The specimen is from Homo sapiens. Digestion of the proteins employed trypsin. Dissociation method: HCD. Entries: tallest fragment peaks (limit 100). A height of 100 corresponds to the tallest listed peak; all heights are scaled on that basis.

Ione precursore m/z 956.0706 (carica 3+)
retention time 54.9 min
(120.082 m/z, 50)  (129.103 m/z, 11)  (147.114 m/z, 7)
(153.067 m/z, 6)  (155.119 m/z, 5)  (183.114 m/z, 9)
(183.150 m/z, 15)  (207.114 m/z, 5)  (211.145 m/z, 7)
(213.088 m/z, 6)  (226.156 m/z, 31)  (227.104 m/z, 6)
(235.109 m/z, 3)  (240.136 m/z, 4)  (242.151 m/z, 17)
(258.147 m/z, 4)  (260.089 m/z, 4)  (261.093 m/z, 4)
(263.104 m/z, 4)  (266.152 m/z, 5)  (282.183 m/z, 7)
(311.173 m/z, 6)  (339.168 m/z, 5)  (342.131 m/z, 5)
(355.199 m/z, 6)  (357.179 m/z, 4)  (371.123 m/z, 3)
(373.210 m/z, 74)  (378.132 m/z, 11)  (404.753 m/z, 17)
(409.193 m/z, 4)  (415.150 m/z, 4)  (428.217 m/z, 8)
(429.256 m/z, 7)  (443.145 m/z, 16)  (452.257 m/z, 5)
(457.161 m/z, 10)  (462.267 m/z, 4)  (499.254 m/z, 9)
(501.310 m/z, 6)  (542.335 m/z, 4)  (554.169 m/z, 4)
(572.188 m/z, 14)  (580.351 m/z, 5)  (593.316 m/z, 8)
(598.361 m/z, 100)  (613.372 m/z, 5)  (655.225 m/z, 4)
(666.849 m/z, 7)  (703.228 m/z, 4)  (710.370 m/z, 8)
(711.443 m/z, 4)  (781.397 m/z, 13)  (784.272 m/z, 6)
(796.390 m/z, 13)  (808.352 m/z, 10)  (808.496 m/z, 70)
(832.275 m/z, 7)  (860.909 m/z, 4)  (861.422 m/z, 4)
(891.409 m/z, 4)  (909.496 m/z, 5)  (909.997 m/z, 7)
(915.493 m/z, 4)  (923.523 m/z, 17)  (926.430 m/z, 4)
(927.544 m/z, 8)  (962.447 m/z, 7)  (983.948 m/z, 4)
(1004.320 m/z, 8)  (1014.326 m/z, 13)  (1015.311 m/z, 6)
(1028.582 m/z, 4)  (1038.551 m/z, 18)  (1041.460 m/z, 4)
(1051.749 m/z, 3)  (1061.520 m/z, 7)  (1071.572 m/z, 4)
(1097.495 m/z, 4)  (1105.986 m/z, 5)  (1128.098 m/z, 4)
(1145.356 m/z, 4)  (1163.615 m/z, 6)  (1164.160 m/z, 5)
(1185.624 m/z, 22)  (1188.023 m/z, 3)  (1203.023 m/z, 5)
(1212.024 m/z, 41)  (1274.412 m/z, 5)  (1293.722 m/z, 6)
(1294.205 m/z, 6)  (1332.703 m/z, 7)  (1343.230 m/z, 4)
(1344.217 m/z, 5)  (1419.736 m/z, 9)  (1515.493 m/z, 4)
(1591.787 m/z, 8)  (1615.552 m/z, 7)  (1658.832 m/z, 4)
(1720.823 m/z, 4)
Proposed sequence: (ac)-AGLC(cam)PDEDDMEGDSFFDDPIPKPEK
Posterior probability: 90%
Modified residues: acetylation on the N-terminus and carbamidomethylation on C4
Elemental formula: C123H180N28O47S2
Error: -3.4 ppm
Backbone bonds with an ion: 18 of 24
Source protein: Centrosomal protein 43 (CEP43, O95684)
Location: 241-265
Order not fixed by the main ion series: A1-C4, P5-D6, G12-D13, P23-E24
What each peak is: 147.11 y1 +K, 373.21 y3 +PE, 501.31 y4 +K, 598.36 y5 +P, 711.44 y6 +I, 808.50 y7 +P, 404.75 y7++, 923.52 y8 +D, 462.27 y8++, 1038.55 y9 +D, 1185.62 y10 +F, 593.32 y10++, 1332.70 y11 +F, 666.85 y11++, 1419.74 y12 +S, 710.37 y12++, 1591.79 y14 +GD, 796.39 y14++, 1720.82 y15 +E, 860.91 y15++, 926.43 y16++ +M, 983.95 y17++ +D, 1041.46 y18++ +D, 1105.99 y19++ +E, 1212.02 y21++ +PD, 129.10 y1-H2O, 258.15 y2-H2O, 355.20 y3-H2O, 242.15 y4-H2O++, 580.35 y5-H2O, 1203.02 y21-H2O++, 153.07 b2-H2O, 266.15 b3-H2O, 183.15 internal PI-CO, 207.11 internal SF-CO, 211.15 internal PI, 213.09 internal PD, 226.16 internal PK, 227.10 internal PE, 235.11 internal SF, 260.09 internal GDS, 261.09 internal ME, 263.10 internal FD, 342.13 internal PDE, 378.13 internal FDD, 452.26 internal PKPE, 457.16 internal PDED, 572.19 internal PDEDD, 703.23 internal PDEDDM, 120.08 immonium F